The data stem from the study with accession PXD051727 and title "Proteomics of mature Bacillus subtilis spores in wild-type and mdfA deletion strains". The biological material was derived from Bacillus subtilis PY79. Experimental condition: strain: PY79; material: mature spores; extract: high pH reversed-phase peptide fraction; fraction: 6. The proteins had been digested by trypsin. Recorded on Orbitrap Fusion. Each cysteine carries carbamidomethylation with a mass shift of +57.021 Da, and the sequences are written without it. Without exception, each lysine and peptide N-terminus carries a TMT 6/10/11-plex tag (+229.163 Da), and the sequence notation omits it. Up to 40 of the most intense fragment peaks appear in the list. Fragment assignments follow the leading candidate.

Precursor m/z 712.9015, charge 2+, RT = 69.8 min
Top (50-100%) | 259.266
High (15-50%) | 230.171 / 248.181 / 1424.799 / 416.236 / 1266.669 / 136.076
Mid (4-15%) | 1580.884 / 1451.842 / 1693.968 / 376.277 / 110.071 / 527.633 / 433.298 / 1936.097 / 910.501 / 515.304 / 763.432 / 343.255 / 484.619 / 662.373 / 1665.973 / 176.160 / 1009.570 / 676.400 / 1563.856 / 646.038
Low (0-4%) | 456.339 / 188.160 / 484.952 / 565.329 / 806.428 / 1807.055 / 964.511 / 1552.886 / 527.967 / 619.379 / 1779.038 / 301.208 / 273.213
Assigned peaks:
  376.277 y1 +K
  433.298 y2 +G
  619.379 y3 +W
  676.400 y4 +G
  763.432 y5 +S
  910.501 y6 +F
  1009.570 y7 +V
  301.208 b1 +A
  416.236 b2 +D
  515.304 b3 +V
  662.373 b4 +F
  806.428 b6 +SG
  273.213 a1
  1424.799 precursor
  230.171 cleaved tag
Best match: ADVFSGWGK, probability 0.99
Elemental formula: C61[13C]8H103N13[15N]2O17; Monoisotopic mass: 1423.7865 Da; Backbone bonds with an ion: 8 of 8; Protein match: FMN-dependent NADH:quinone oxidoreductase 2 (azoR2, O32224); Position in protein: 54-62; Measured neutral mass: 1423.788 Da; Order taken from the database: none